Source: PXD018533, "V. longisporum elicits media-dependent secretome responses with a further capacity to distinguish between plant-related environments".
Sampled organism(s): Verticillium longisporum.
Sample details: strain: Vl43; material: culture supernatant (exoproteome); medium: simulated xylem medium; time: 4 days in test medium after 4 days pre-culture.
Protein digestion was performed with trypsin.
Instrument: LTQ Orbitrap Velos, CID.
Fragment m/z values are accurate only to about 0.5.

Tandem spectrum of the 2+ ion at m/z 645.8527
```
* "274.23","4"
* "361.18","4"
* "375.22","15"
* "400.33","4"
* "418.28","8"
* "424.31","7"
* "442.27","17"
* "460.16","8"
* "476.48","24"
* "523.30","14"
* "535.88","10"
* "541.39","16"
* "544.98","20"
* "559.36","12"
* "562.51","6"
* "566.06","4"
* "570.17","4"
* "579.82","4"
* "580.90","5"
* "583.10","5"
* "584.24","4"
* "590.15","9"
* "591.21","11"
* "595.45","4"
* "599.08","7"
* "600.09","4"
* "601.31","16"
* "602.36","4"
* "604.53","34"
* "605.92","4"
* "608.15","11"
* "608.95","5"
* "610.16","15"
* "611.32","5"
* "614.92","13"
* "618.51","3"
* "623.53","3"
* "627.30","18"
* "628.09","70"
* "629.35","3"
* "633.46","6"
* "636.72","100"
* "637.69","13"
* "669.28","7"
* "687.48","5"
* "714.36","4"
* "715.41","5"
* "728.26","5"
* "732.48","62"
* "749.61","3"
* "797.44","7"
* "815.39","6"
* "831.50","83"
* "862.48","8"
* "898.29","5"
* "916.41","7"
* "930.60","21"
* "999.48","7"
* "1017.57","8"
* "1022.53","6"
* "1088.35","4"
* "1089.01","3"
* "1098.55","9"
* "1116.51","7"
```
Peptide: TTGTVVQQTTVR
Estimated confidence: confident, 99%
Modified residues: none; Elemental formula: C53H95N17O20; Theoretical neutral mass: 1289.6939 Da; Bond coverage: 10 of 11; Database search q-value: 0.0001; Neutral mass: 1289.691 Da
Explained peaks:
636.72 → precursor-H2O²⁺
831.50 → y7
732.48 → y6
604.53 → y5
476.48 → y4
930.60 → y8
544.98 → y10²⁺
442.27 → b5-H2O
541.39 → b6-H2O
375.22 → y3
559.36 → b6
535.88 → y10-H2O²⁺
1098.55 → b11-H2O
460.16 → b5
1017.57 → b10
1116.51 → b11
916.41 → b9
797.44 → b8-H2O
999.48 → b10-H2O
815.39 → b8
715.41 → y6-NH3
687.48 → b7
361.18 → b4
274.23 → y2
714.36 → y6-H2O
595.45 → y11²⁺